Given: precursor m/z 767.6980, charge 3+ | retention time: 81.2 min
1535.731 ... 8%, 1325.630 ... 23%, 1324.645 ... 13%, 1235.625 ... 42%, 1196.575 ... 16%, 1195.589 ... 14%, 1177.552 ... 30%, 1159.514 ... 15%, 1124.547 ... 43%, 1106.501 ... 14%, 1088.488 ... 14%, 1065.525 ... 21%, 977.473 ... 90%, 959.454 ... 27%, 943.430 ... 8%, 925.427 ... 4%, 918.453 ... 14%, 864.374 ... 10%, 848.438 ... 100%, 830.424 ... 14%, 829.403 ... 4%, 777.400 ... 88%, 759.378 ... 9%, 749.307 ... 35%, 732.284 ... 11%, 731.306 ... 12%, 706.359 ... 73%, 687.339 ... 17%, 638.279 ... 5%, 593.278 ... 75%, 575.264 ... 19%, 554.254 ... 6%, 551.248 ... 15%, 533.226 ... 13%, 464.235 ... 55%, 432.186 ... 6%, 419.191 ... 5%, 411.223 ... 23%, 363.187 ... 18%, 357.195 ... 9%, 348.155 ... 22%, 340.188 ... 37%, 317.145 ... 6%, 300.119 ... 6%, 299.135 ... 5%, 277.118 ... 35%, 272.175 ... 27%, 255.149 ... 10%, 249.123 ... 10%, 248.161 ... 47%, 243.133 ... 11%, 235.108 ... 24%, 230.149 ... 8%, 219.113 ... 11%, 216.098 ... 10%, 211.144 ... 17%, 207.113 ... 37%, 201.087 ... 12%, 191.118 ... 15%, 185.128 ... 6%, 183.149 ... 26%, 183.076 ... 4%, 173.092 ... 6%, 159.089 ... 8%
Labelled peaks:
* 248.161 = y2 +TK
* 363.187 = y3 +D
* 464.235 = y4 +T
* 593.278 = y5 +E
* 706.359 = y6 +I
* 777.400 = y7 +A
* 848.438 = y8 +A
* 1124.547 = y10 +FE
* 1195.589 = y11 +A
* 235.108 = b2 +AY
* 551.248 = b5 +SQT
* 638.279 = b6 +S
* 864.374 = b8 +EP
* 1106.501 = b10 +IE
* 230.149 = y2-H2O
* 173.092 = y3-H2O^2
* 575.264 = y5-H2O
* 830.424 = y8-H2O
* 432.186 = b4-H2O
* 749.307 = b7-H2O
* 959.454 = b9-H2O
* 1088.488 = b10-H2O
* 207.113 = a2
* 183.076 = internal-EA-H2O
* 183.149 = internal-PI-CO
* 185.128 = internal-AI
* 191.118 = internal-AF-CO
* 201.087 = internal-EA
* 211.144 = internal-PI
* 216.098 = internal-SQ
* 219.113 = internal-AF
* 243.133 = internal-IE
* 249.123 = internal-FE-CO
* 277.118 = internal-FE
* 299.135 = internal-SQT-H2O
* 317.145 = internal-SQT
* 340.188 = internal-EPI
* 348.155 = internal-EAF
* 411.223 = internal-PIEA
* 419.191 = internal-AFEA
* 687.339 = internal-PIEAFE
Shortlist:
* AYSQTSEPIEAFEAAIETDTK [0.99]
Chemical formula: C100H153N23O39
Calculated monoisotopic mass: 2300.0696 Da
Precursor mass error: +1.1 ppm
Matched intensity: 72%
Backbone bonds with an ion: 13 of 20
Protein: Glucan 1,3-beta-glucosidase (SMACR_08936, A0A8S8ZNZ9)
Position in protein: 71-91
Observed mass: 2300.072 Da
Order not shown by the fragments: A1-Y2, S3-T5, E7-P8, I9-E10, F12-E13, T20-K21

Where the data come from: The material is from Sordaria macrospora. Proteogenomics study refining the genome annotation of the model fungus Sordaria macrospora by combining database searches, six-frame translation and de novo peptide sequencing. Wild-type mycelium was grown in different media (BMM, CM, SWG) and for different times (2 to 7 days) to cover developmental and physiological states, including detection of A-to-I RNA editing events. Conditions of this sample: strain: R19027 (wild type); genotype: wild type; genome: PRJNA391581; material: mycelium; time: 7 days; medium: BMM liquid medium; method: trypsin digestion, pH 8. The enzyme used for digestion was trypsin.